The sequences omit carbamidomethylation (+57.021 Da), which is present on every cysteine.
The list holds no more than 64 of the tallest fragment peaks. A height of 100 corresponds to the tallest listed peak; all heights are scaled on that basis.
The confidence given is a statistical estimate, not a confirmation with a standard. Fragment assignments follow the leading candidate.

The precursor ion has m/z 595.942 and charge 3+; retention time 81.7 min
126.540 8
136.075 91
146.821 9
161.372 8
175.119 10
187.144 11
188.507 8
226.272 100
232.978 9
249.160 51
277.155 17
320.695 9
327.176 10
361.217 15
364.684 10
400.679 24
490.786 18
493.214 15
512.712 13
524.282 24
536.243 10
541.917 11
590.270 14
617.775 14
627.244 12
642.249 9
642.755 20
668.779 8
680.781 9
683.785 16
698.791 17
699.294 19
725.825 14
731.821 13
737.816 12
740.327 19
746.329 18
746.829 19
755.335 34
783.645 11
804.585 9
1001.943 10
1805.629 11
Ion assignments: 136.075 = Imm-Y, 249.160 = a2, 755.335 = y13++, 524.282 = y4, 746.829 = y13-NH3++, 699.294 = y12++ 13C, 746.329 = y13-H2O++, 698.791 = y12++, 277.155 = b2, 361.217 = y3, 590.270 = prec-NH3+++, 175.119 = y1, 642.249 = y11++
Candidates, best first:
1) YIILGSDANNYYVSR plus a calcium ion in place of two protons (+37.947 Da), site not determined (prob. 0.40)
Measured neutral mass: 1784.804 Da

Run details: The study's record names Synechocystis sp. PCC 6803 and Chlamydomonas reinhardtii. The sample: extract: co-immunoprecipitation eluate, in-gel trypsin digest. Enzyme used for proteolysis: trypsin. Peptide fragmentation: HCD.